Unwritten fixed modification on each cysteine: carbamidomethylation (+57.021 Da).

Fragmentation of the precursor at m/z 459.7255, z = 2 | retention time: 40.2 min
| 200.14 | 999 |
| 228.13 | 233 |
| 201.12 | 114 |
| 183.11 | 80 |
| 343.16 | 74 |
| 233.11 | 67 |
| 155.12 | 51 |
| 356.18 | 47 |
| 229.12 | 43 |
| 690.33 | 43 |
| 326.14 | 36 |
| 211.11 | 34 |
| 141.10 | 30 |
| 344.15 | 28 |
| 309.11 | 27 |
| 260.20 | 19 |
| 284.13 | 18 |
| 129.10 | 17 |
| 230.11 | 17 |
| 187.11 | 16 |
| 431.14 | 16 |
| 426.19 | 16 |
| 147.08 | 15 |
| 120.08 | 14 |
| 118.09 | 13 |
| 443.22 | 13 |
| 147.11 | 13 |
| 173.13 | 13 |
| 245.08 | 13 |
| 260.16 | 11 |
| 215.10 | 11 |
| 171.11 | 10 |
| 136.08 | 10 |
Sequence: DIDEADLK - 0.50
Neutral mass: 917.436 Da
Fragment ions:
129.10	y1-H2O
147.11	y1
201.12	a2
211.11	b2-H2O
229.12	b2
260.20	y2
326.14	b3-H2O
344.15	b3
690.33	y6

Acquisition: The sample under study is from Danio rerio. Conditions of this sample: material: gut; genotype: wild type. The sample was digested using trypsin. Setup: Orbitrap Exploris 480, HCD.